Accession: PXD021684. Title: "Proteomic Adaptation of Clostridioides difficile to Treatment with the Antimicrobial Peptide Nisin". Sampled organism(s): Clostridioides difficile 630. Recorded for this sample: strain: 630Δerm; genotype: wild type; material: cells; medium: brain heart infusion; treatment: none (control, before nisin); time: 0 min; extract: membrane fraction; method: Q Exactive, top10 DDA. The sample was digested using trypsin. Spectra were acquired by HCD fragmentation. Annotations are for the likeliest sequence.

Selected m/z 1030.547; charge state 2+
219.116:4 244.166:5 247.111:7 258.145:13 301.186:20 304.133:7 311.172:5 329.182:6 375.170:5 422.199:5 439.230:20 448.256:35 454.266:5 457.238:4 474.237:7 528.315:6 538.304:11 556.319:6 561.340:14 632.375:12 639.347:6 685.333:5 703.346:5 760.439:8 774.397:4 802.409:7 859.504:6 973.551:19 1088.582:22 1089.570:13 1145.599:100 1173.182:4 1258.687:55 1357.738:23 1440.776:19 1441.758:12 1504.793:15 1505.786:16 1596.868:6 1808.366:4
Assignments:
* 244.166 = y2
* 301.186 = y3
* 448.256 = y4
* 561.340 = y5
* 632.375 = y6
* 760.439 = y7
* 859.504 = y8
* 973.551 = y9
* 1088.582 = y10
* 1145.599 = y11
* 1258.687 = y12
* 1357.738 = y13
* 1504.793 = y14
* 258.145 = b3
* 329.182 = b4
* 457.238 = b6
* 556.319 = b7
* 703.346 = b8
* 802.409 = b9
* 1440.776 = y14-CH4SO
* 1596.868 = y16-CH4SO
* 311.172 = b4-H2O
* 439.230 = b6-H2O
* 538.304 = b7-H2O
* 639.347 = b8-CH4SO
* 685.333 = b8-H2O
* 528.315 = a7
* 219.116 = internal VM(ox)-CO
* 247.111 = internal VM(ox)
* 304.133 = internal GVM(ox)
* 375.170 = internal AGVM(ox)
* 1505.786 = y14 isotope
Top candidate: SLGAAGVM(ox)VIGN(deam)NVQAIFGPK
Match probability: 95%
Alternatives: SLGAAGVM(ox)VIGNN(deam)VQAIFGPK (confidence 5%)
These differ only in where the modification sits.
Modified residues: oxidation on M8 and deamidation on N12
Formula: C91H150N24O28S
Calculated mass: 2059.0772 Da
Backbone bonds with an ion: 16 of 20
Protein match: PTS system, glucose-specific IIBC component (ptsG-BC, Q183A0)
Location: 468-488
Taxon: Clostridioides difficile
Precursor neutral mass: 2059.079 Da
Residues the ladder does not order: S1-G3, A5-G6, P20-K21